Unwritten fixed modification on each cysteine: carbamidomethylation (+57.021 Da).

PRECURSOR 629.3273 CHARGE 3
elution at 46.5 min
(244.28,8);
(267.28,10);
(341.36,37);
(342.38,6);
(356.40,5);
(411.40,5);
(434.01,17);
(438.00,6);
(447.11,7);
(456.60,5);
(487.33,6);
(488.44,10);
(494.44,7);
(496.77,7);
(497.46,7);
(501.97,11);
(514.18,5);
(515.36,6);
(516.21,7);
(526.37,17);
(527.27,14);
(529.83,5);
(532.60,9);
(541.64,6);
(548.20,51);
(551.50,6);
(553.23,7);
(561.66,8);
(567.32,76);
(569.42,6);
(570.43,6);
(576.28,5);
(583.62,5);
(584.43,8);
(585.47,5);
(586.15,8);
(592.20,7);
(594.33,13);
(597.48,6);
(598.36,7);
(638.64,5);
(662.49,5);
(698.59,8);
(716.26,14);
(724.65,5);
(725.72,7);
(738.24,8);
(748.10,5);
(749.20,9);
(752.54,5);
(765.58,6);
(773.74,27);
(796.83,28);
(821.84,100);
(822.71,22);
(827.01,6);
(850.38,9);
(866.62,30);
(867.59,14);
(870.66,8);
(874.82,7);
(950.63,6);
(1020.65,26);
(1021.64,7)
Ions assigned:
y2 244.28
y3 341.36
y8++ 434.01
b9-H2O++ 501.97
b11-H2O++ 586.15
y6 698.59
b13++ 716.26
y14++ 725.72
y7-NH3 752.54
b14++ or y15-H2O++ 773.74
b15++ 821.84
y8 866.62
y8 isotope 867.59
b16++ 870.66
b9 1020.65
Ranking:
1. (+27.99)-FFNSKPVTAPAELDPPK | 40%
2. FFNS(+27.99)KPVTAPAELDPPK | 30%
3. FFNSKPVT(+27.99)APAELDPPK | 10%
The fragments leave the site open.

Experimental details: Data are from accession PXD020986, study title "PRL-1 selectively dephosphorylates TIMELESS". The sample was sourced from Drosophila melanogaster. S2 cells transfected with kinases, tagged TIM/PER and PRL-1 or PRL-1 dsRNA; copper induction, MG132 and cycloheximide; immunoprecipitation, SDS-PAGE band excision, in-gel digestion; LTQ Orbitrap Elite phosphosite identification (Proteome Discoverer msf results). The sample: strain: S2; material: cells, immunoprecipitated gel band. Proteolysis was carried out with trypsin. Data were collected with CID fragmentation on LTQ Orbitrap Elite. The fragment scans are low resolution (about ±0.5 m/z).